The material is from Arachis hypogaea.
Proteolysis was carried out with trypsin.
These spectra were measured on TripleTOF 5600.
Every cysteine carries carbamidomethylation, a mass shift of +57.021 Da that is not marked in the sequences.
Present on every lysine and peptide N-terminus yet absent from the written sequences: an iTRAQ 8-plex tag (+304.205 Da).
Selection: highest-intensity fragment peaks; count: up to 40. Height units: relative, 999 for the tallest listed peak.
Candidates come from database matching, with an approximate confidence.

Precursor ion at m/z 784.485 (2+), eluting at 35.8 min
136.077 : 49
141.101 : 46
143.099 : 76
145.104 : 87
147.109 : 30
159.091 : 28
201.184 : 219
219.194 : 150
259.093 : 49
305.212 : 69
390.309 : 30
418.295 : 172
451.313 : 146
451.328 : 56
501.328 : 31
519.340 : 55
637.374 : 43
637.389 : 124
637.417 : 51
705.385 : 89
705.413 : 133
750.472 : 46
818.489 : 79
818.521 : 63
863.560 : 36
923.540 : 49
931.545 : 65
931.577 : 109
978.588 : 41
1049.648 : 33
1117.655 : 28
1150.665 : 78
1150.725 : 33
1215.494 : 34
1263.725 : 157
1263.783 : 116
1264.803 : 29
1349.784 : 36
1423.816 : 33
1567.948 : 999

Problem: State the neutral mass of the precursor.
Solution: Result 1566.955 Da; calc: (m/z − 1.00728) × 2.

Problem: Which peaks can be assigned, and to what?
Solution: 451.313 y1; 637.389 y2; 750.472 y3; 863.560 y4; 978.588 y5; 1049.648 y6; 1150.665 y7; 418.295 b1; 519.340 b2; 705.413 b4; 818.489 b5; 931.577 b6; 1117.655 b7; 501.328 b2-H2O; 390.309 a1; 159.091 imm(W); 305.212 tag ion

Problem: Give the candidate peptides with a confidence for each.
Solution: LTADLIWK
ID confidence: 99%

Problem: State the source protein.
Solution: U2A'/phosphoprotein 32 family A C-terminal domain-containing protein (Ahy_A04g019610, A0A445DG83), residues 4 to 11; number of other genes with the same peptide: 1.

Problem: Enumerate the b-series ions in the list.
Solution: b1, b2, b4, b5, b6 and b7.

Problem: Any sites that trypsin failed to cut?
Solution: There are none.

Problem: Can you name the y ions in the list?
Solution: y1, y2, y3, y4, y5, y6 and y7.